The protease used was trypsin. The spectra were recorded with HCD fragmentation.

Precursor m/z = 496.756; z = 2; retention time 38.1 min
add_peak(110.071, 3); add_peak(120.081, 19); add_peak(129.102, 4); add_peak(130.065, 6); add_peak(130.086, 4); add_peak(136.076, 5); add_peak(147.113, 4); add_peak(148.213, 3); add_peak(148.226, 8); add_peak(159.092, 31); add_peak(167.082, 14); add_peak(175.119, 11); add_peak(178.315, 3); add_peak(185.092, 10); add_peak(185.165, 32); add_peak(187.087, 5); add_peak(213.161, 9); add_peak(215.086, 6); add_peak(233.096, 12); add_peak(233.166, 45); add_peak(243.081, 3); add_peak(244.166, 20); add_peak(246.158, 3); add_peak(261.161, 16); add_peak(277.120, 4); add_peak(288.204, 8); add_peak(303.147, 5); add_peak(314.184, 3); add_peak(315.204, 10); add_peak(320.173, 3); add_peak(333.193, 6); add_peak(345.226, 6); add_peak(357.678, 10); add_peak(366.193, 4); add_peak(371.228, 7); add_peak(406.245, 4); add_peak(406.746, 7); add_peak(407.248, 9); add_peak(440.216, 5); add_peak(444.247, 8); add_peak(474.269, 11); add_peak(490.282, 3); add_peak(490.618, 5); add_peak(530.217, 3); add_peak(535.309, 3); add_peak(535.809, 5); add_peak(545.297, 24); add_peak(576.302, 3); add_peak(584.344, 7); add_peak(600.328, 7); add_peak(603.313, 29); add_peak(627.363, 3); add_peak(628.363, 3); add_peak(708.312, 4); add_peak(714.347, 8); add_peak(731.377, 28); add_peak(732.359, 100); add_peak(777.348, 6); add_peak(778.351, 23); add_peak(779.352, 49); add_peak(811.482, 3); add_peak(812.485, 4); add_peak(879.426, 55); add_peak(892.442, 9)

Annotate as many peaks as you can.
175.119 (y1 +R), 246.158 (y2 +A), 345.226 (y3 +V), 474.269 (y4 +E), 603.313 (y5 +E), 732.359 (y6 +E), 879.426 (y7 +F), 440.216 (y7^2), 261.161 (b2 +IF), 714.347 (y6-H2O), 357.678 (y6-H2O^2), 233.166 (a2), 277.120 (internal-FE), 120.081 (immonium F)

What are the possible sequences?
IFEEEVAR, probability 99%

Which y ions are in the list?
y1, y2, y3, y4, y5, y6 and y7.